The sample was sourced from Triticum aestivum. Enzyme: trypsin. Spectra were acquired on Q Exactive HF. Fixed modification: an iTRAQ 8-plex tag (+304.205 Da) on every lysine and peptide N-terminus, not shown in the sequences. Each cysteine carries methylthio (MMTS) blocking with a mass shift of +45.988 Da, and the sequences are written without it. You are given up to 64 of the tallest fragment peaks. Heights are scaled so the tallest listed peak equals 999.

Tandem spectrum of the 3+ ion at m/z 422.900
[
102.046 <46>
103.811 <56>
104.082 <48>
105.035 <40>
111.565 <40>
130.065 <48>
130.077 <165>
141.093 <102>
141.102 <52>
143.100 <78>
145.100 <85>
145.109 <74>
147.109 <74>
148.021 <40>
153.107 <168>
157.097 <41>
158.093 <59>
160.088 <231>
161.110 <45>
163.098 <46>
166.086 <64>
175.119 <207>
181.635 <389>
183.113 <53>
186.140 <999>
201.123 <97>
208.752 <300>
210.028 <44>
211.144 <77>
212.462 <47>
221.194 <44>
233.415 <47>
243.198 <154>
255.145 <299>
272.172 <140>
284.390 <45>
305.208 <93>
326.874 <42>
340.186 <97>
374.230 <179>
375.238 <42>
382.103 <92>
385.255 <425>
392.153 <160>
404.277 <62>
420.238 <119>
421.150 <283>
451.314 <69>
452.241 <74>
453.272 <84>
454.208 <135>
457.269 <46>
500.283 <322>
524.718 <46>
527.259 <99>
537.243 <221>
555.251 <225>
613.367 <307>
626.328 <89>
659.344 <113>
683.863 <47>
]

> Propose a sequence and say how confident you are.
1) CTVLDLPR, 0.99

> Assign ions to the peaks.
y1 175.119
y2 272.172
y3 385.255
y4 500.283
y5 613.367
b1 454.208
y1-NH3 158.093
y2-NH3 255.145
b2-H2O 537.243
a2 527.259
a3 626.328

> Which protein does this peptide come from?
acetylserotonin O-methyltransferase (LOC123179858, A0A3B5ZMY8), residues 232 to 239; number of other genes with the same peptide: 6.

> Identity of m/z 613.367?
The ion y5 gives the peak at m/z 613.367; it corresponds to the last 5 residues (LDLPR), charge 1+.

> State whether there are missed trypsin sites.
There are none.